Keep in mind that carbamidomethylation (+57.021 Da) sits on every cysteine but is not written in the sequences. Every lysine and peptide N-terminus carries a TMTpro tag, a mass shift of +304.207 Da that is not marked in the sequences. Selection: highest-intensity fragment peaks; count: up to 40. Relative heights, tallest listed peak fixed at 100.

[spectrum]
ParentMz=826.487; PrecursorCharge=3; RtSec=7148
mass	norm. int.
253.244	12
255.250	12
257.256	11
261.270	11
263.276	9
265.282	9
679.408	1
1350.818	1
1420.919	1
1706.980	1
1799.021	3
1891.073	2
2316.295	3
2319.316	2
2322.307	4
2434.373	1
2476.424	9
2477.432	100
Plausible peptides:
* QFVPIKVEQIEAGTPGR [60%]
Identified fragments:
679.408 b3
1420.919 b7
1799.021 y14
2477.432 parent

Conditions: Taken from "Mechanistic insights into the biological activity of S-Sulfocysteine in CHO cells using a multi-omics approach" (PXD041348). The origin of the sample is Cricetulus griseus. Sample conditions: run type: fraction series; strain: CHO-K1 GS; material: cells; extract: tryptic peptides, high pH reversed-phase fraction; fraction: fraction 3. Proteins were proteolysed with trypsin. The mass spectrometer used for acquisition was timsTOF Pro.